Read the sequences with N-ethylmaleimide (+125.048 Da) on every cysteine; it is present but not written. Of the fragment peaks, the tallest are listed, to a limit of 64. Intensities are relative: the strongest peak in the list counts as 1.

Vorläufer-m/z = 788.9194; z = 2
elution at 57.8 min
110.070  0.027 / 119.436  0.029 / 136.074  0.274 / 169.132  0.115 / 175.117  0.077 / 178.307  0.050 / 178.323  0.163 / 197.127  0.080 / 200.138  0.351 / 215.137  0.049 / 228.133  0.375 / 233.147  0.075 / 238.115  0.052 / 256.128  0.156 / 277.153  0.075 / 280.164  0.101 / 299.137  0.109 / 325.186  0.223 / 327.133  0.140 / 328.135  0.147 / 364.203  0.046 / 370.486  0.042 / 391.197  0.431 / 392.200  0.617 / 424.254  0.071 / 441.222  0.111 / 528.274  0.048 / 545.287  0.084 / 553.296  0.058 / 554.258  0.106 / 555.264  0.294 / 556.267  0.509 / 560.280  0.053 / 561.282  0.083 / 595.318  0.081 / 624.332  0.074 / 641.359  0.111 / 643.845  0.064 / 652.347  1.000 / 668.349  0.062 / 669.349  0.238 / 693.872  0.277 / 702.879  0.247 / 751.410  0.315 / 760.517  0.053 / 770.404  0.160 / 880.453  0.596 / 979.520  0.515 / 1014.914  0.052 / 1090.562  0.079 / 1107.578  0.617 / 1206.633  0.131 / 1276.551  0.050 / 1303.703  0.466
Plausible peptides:
#1 ATTPVQVEVGTTFAR (99%)
PTMs: none
Formula: C69H113N19O23
Monoisotopic mass: 1575.8257 Da
Error: -0.9 ppm
Share of listed intensity explained: 57%
Cleavages seen: 10 of 14
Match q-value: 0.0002
Residues the ladder does not order: A1-T2, T11-A14
Marked peaks:
175.117  y1
595.318  y5
652.347  y6
751.410  y7
880.453  y8
979.520  y9
1107.578  y10
1206.633  y11
1303.703  y12
702.879  y13++
1090.562  y10-NH3
545.287  y10-H2O++
643.845  y12-NH3++
693.872  y13-H2O++
256.128  b3-H2O
169.132  PV-CO internal
197.127  PV internal
200.138  VQ-CO internal
228.133  VQ internal
325.186  PVQ internal
424.254  PVQV internal
553.296  PVQVE internal

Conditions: The study covers Yarrowia lipolytica and Rhodotorula toruloides. Experimental condition: strain: IFO0880; material: cells; method: label-free data-dependent acquisition, Orbitrap Fusion Lumos. Protease: trypsin. Dissociation method: HCD.